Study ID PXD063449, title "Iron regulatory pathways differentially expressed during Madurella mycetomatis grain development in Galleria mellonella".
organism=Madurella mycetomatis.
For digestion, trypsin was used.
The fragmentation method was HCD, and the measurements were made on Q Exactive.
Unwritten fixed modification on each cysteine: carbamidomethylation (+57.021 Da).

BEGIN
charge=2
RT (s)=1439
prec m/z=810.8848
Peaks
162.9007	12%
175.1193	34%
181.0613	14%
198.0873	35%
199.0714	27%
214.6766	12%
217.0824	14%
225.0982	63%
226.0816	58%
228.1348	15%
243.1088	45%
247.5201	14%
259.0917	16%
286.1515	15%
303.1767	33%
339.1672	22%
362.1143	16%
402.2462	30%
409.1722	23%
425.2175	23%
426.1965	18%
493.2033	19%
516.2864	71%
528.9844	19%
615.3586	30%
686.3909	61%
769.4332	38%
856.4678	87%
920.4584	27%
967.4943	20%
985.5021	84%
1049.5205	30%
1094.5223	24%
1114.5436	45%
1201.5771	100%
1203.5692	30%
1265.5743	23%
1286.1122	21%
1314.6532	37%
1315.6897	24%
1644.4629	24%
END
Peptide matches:
  QNLSEESM(ox)AVNVQR: very strong, 99%
PTMs: oxidation on M8
Error: -1.4 ppm
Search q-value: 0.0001
Protein: 60S ribosomal protein L13 (MMYC01_210216, A0A175VQB2)
Position in protein: 101-114
Neutral mass: 1619.755 Da
Assignments: 175.1193 y1; 303.1767 y2; 402.2462 y3; 516.2864 y4; 615.3586 y5; 686.3909 y6; 920.4584 y8; 1049.5205 y9; 1265.5743 y11; 243.1088 b2; 286.1515 y2-NH3; 769.4332 y7-CH4SO; 856.4678 y8-CH4SO; 985.5021 y9-CH4SO; 1114.5436 y10-CH4SO; 1201.5771 y11-CH4SO; 225.0982 b2-H2O; 226.0816 b2-NH3; 339.1672 b3-NH3; 425.2175 b4-H2O; 426.1965 b4-NH3; 199.0714 internal SE-H2O; 217.0824 internal SE; 228.1348 internal NL; 259.0917 internal EE